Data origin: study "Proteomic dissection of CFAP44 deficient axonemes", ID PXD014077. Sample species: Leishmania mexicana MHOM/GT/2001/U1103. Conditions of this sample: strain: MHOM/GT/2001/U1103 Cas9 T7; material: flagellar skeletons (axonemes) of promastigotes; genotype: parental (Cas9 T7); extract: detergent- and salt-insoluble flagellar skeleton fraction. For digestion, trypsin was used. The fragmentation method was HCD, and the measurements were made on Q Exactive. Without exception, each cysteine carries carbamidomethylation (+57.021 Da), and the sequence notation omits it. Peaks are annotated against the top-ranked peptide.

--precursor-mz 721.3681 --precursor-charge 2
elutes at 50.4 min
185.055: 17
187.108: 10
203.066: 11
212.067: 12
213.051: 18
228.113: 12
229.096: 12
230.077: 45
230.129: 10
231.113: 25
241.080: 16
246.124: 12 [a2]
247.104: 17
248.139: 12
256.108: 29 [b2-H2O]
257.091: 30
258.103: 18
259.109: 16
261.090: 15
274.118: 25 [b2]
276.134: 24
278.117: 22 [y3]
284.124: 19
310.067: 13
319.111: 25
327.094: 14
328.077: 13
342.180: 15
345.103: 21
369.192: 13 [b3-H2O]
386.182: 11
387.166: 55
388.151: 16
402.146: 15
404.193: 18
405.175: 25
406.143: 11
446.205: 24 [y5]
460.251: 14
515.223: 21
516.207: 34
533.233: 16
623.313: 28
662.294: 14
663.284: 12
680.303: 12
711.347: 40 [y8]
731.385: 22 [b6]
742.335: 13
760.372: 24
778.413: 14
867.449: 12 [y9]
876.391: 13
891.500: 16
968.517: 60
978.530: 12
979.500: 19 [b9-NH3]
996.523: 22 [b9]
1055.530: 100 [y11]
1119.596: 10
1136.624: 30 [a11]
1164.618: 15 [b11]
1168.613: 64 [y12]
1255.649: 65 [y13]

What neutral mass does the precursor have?
First m/z − 1.00728, then × 2: 1440.722 Da.

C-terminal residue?
Alanine (A)

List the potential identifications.
WSISTRPPAPAMGA
How sure: almost certain

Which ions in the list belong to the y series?
y3, y5, y8, y9, y11, y12 and y13.

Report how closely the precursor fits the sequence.
+2.3 ppm, based on a calculated m/z of 721.3665.

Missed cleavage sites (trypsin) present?
Zero.

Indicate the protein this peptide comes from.
DUF4139 domain-containing protein (LMXM_29_0930, E9B0M2), residues 297 to 310.